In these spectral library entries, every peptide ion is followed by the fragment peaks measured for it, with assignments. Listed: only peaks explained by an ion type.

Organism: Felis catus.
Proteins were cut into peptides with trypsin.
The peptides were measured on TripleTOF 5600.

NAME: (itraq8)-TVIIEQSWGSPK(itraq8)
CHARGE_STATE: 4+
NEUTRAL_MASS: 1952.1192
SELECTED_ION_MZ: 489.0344
  159.0906,56 "imm W"
  215.1382,7 "internal-IE-CO"
  243.1333,7 "internal-IE"
  246.1228,11 "internal-SW-CO"
  258.1054,7 "internal-EQ"
  274.1180,9 "internal-SW"
  305.2074,14 "cleaved tag"
  331.1378,5 "internal-SWG"
  406.2569,61 "b1"
  433.3066,5 "y1-H2O"
  451.3105,76 "y1"
  477.3353,16 "a2"
  487.3114,23 "b2-H2O"
  505.3248,100 "b2"
  548.3680,59 "y2"
  590.4050,11 "a3"
  600.4032,5 "b3-H2O"
  617.3972,5 "y3-H2O"
  618.4170,42 "b3"
  674.4150,7 "y4-H2O"
  692.4141,13 "y4"
  731.4948,20 "b4"
  860.5273,10 "b5"
//
P(correct): 0.99

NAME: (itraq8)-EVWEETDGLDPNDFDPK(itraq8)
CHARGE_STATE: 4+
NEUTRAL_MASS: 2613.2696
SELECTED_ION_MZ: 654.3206
  159.0904,30 "imm W"
  274.1014,23 "internal-TDG"
  305.2134,22 "cleaved tag"
  327.1306,46 "internal-DPN"
  434.2471,100 "b1"
  451.3112,89 "y1"
  505.3315,22 "a2"
  533.3216,98 "b2"
  548.3690,34 "y2"
  663.3961,24 "y3"
  691.3998,27 "a3"
  719.4051,23 "b3"
  848.4315,25 "b4"
  977.5050,22 "b5"
//
P(correct): 0.99